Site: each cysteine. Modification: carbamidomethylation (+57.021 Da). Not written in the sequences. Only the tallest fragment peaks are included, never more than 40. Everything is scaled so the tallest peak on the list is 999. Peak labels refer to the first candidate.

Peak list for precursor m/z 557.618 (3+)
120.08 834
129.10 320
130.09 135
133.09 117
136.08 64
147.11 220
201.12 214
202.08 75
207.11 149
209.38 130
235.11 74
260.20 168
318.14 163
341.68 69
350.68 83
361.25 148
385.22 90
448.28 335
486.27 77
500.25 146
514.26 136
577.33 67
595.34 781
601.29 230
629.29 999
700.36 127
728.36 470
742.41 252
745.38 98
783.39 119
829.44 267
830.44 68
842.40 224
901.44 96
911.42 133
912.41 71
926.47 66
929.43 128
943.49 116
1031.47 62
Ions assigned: 147.11 y1+; 260.20 y2+; 361.25 y3+; 448.28 y4+; 595.34 y5+; 742.41 y6+; 829.44 y7+; 943.49 y8+; 385.22 b3+; 500.25 b4+; 629.29 b5+; 728.36 b6+; 842.40 b7+; 929.43 b8+; 129.10 y1-H2O+; 130.09 y1-NH3+; 577.33 y5-H2O+; 926.47 y8-NH3+; 911.42 b8-H2O+; 912.41 b8-NH3+; 201.12 a2+; 601.29 a5+; 700.36 a6+; 901.44 a8+; 202.08 int. NS; 207.11 int. SF-CO; 235.11 int. SF; 514.26 int. LRDE; 120.08 imm(F)
Best candidate: DLRDEVNSFFSTLK
How sure: confident
PTMs: none
Monoisotopic mass: 1669.8312 Da
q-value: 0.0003
Measured neutral mass: 1669.832 Da
Residues whose order the peaks leave open: D1-R3

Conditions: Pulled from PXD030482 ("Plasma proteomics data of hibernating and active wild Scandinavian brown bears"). The sample originates from Ursus arctos arctos. The sample: material: blood plasma (EDTA); extract: 50K MWCO filter permeate. Peptides were produced with trypsin as the protease. Acquired on Q Exactive HF with HCD.